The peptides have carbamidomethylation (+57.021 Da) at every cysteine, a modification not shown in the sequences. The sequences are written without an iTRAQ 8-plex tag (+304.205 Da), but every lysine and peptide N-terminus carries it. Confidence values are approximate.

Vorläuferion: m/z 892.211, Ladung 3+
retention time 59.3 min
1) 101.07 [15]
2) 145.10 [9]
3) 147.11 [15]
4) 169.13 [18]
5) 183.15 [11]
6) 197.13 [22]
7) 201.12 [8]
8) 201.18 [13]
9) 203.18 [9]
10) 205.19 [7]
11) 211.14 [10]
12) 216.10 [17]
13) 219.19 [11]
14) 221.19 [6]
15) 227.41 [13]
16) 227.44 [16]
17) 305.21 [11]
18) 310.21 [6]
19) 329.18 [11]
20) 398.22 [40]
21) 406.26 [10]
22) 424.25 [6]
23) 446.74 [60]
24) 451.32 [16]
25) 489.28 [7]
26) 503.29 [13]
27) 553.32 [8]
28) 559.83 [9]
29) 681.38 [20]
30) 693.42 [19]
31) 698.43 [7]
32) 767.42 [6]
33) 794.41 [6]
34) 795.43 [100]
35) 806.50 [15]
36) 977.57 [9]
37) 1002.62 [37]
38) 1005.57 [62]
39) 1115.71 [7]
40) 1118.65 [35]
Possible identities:
1. TFQNPLIISQLLPVLNQK 99%
Calculated mass: 2673.6043 Da
Backbone bonds with an ion: 11 of 17
Neutral mass: 2673.611 Da
Fragment ions: 101.07 is Q immonium; 169.13 is int. PV-CO; 183.15 is int. PL-CO; 197.13 is int. PV; 201.12 is int. IS; 211.14 is int. PL; 216.10 is int. SQ; 305.21 is intact tag; 329.18 is int. ISQ; 406.26 is b1; 424.25 is int. PVLN; 451.32 is y1; 553.32 is b2; 681.38 is b3; 693.42 is y3; 795.43 is b4; 806.50 is y4; 977.57 is a6; 1002.62 is y6; 1005.57 is b6; 1115.71 is y7; 1118.65 is b7

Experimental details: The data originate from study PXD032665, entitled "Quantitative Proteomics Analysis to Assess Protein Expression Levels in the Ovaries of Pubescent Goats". This one is from Capra hircus. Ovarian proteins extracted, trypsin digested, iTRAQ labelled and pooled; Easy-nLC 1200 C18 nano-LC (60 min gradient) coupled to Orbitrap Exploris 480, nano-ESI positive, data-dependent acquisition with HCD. Sample details: strain: Anhui white goat; material: ovary; itraq mix: prepubertal and pubertal ovaries. The peptides come from proteins digested with trypsin.